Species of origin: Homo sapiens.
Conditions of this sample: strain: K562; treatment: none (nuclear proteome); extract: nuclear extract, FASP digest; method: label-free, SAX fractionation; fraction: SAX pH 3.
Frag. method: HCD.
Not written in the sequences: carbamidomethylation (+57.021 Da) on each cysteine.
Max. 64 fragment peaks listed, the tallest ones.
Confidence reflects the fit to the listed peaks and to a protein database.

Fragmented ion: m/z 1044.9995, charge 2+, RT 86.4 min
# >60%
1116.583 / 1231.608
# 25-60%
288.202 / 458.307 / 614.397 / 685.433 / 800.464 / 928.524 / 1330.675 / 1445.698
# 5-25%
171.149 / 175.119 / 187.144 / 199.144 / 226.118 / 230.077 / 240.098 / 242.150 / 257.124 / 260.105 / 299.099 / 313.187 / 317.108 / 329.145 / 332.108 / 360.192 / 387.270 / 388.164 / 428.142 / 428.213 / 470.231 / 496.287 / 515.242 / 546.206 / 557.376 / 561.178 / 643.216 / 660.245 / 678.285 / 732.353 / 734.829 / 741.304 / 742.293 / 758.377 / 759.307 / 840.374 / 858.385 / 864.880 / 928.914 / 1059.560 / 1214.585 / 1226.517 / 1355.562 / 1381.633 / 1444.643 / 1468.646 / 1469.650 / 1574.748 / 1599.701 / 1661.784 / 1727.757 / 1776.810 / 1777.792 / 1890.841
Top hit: VVNDSEDVDGMQDAGVAVLR
Conf.: very high
Lower-ranked matches: nothing close
Error: +2.4 ppm
Backbone bonds with an ion: 18 of 19
Protein match: UDP-glucose:glycoprotein glucosyltransferase 1 (UGGT1, Q9NYU2)
Taxon: Homo sapiens
Observed mass: 2087.984 Da
Order taken from the database: none
Fragment ions: 175.119 [y1], 288.202 [y2], 387.270 [y3], 458.307 [y4], 557.376 [y5], 614.397 [y6], 685.433 [y7], 800.464 [y8], 928.524 [y9], 1059.560 [y10], 1116.583 [y11], 1231.608 [y12], 1330.675 [y13], 1445.698 [y14], 1574.748 [y15], 1661.784 [y16], 1776.810 [y17], 1890.841 [y18], 199.144 [b2], 313.187 [b3], 428.213 [b4], 515.242 [b5], 759.307 [b7], 858.385 [b8], 1214.585 [y12-NH3], 741.304 [b7-H2O], 742.293 [b7-NH3], 840.374 [b8-H2O], 171.149 [a2], 230.077 [internal-ND], 260.105 [internal-MQ], 299.099 [internal-NDS-H2O], 317.108 [internal-NDS], 329.145 [internal-VND], 332.108 [internal-DSE]